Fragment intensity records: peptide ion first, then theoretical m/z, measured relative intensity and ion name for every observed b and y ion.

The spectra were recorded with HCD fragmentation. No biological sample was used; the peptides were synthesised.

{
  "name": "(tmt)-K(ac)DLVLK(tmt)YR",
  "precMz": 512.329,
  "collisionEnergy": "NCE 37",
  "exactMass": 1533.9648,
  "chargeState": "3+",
  "data": [[175.1190, 290, "y1"], [258.1550, 40, "b2²⁺"], [338.1823, 50, "y2"], [348.2237, 20, "y3²⁺"], [364.2312, 10, "b4²⁺"], [400.2757, 90, "b1"], [404.7657, 50, "y4²⁺"], [454.3000, 30, "y5²⁺"], [510.8420, 999, "y6²⁺"], [515.3027, 809, "b2"], [568.3555, 100, "y7²⁺"], [599.4022, 380, "b6²⁺"], [628.3867, 270, "b3"], [680.9338, 180, "b7²⁺"], [695.4402, 20, "y3"], [727.4551, 150, "b4"], [808.5242, 40, "y4"], [840.5392, 40, "b5"], [907.5927, 20, "y5"], [1135.7036, 30, "y7"]]
}

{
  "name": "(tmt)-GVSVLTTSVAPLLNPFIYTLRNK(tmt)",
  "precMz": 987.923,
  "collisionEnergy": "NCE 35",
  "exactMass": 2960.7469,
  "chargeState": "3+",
  "data": [[287.1917, 158, "b1"], [376.2757, 491, "y1"], [386.2601, 280, "b2"], [473.2921, 280, "b3"], [490.3187, 175, "y2"], [572.3605, 631, "b4"], [646.4198, 140, "y3"], [685.4446, 736, "b5"], [690.9137, 543, "y9²⁺"], [747.9351, 280, "y10²⁺"], [759.5038, 88, "y4"], [786.4922, 350, "b6"], [804.4772, 105, "y11²⁺"], [887.5400, 245, "b7"], [909.5456, 911, "y13²⁺"], [945.0641, 315, "y14²⁺"], [974.5720, 526, "b8"], [1023.6149, 386, "y6"], [1073.6404, 368, "b9"], [1088.6382, 123, "y17²⁺"], [1136.6989, 298, "y7"], [1144.6775, 999, "b10"], [1283.7673, 123, "y8"], [1380.8201, 911, "y9"], [1494.8630, 456, "y10"], [1818.0839, 298, "y13"]]
}

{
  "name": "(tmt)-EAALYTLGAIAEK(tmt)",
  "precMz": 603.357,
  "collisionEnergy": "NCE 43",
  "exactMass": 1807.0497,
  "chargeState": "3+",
  "data": [[359.2128, 90, "b1"], [376.2757, 869, "y1"], [430.2499, 170, "b2"], [501.2870, 619, "b3"], [505.3183, 500, "y2"], [576.3555, 779, "y3"], [614.3711, 999, "b4"], [689.4395, 200, "y4"], [760.4766, 40, "y5"], [777.4344, 490, "b5"], [817.4981, 130, "y6"], [878.4821, 380, "b6"], [991.5662, 30, "b7"], [1048.5876, 100, "b8"], [1119.6248, 20, "b9"]]
}

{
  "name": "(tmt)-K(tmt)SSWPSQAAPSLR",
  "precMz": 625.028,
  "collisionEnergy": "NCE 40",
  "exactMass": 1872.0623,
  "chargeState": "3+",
  "data": [[175.1190, 999, "y1"], [288.2030, 70, "y2"], [294.2177, 90, "b1²⁺"], [337.7337, 170, "b2²⁺"], [375.2350, 70, "y3"], [381.2497, 669, "b3²⁺"], [472.2878, 360, "y4"], [474.2894, 549, "b4²⁺"], [543.3250, 240, "y5"], [566.3318, 320, "b6²⁺"], [587.4281, 110, "b1"], [614.3621, 450, "y6"], [630.3611, 400, "b7²⁺"], [665.8796, 310, "b8²⁺"], [674.4601, 70, "b2"], [701.3982, 260, "b9²⁺"], [742.4206, 250, "y7"], [761.4922, 200, "b3"], [793.4406, 60, "b11²⁺"], [829.4526, 569, "y8"], [849.9826, 110, "b12²⁺"], [926.5054, 999, "y9"], [947.5715, 160, "b4"], [1112.5847, 130, "y10"], [1286.6488, 130, "y12"]]
}

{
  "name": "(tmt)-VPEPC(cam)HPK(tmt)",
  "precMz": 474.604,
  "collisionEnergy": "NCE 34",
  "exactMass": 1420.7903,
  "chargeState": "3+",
  "data": [[237.1679, 70, "y2²⁺"], [305.6974, 100, "y3²⁺"], [329.2386, 170, "b1"], [376.2757, 120, "y1"], [385.7127, 10, "y4²⁺"], [434.2390, 120, "y5²⁺"], [473.3285, 999, "y2"], [547.2867, 50, "y7²⁺"], [555.3340, 370, "b3"], [610.3874, 40, "y3"], [652.3867, 20, "b4"], [770.4181, 10, "y4"], [812.4174, 210, "b5"], [949.4763, 10, "b6"]]
}

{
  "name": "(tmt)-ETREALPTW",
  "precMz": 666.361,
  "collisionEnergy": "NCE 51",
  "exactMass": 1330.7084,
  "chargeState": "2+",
  "data": [[205.0972, 240, "y1"], [306.1448, 240, "y2"], [359.2128, 999, "b1"], [373.2057, 200, "b4²⁺"], [403.1976, 30, "y3"], [408.7243, 60, "b5²⁺"], [460.2605, 240, "b2"], [465.2663, 10, "b6²⁺"], [616.3616, 70, "b3"], [745.4042, 140, "b4"], [816.4413, 50, "b5"], [973.5101, 10, "y8"]]
}